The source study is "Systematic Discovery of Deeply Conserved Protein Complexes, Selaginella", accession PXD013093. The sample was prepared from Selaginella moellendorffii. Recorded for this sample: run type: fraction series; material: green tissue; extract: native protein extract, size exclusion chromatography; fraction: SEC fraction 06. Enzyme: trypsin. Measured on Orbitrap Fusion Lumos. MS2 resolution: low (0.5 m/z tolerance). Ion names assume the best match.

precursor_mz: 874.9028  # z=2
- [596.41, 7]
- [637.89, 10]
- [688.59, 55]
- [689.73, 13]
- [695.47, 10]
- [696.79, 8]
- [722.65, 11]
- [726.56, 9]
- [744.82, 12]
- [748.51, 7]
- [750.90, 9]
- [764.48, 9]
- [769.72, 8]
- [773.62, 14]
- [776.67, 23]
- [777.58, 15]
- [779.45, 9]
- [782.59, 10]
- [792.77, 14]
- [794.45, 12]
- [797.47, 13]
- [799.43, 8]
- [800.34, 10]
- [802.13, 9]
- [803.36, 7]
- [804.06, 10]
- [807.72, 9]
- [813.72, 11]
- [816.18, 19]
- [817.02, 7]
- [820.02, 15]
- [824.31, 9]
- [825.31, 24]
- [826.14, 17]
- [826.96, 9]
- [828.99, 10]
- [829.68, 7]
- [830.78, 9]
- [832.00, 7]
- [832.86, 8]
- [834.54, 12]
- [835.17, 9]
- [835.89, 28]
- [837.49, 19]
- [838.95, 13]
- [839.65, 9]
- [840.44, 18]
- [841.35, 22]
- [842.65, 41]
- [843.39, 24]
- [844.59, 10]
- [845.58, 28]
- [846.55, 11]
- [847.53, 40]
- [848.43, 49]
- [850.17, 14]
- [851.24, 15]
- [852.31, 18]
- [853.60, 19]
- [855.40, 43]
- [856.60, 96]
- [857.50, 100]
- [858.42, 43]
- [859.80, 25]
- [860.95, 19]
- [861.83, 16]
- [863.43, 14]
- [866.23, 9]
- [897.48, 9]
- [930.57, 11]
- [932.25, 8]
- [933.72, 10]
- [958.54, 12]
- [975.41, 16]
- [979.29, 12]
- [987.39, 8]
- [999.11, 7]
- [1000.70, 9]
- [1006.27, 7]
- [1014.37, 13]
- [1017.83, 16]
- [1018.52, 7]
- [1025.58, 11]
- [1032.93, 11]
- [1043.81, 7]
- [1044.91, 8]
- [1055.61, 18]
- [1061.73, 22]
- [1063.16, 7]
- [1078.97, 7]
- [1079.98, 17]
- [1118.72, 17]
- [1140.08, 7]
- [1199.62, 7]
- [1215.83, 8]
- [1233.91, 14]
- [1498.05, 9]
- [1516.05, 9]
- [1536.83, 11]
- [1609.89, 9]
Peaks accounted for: 688.59 is y(6), 930.57 is y(9), 1017.83 is y(10), 1118.72 is y(11), 1233.91 is y(12), 782.59 is y(15) 2+, 933.72 is b(10), 1061.73 is b(11), 799.43 is y(7)-NH3, 856.60 is y(8)-NH3, 1043.81 is b(11)-H2O, 866.23 is p-H2O 2+, 689.73 is y(6) isotope
Proposed peptide: GQTTQDTSGGQPEDISK (99%)
Formula: C69H113N21O32 | Monoisotopic mass: 1747.7861 Da | Precursor error: +2.9 ppm | Backbone bonds with an ion: 7 of 16 | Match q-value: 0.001 | Neutral mass: 1747.791 Da | Residues whose order the peaks leave open: G1-Q2, T3-Q5, P12-K17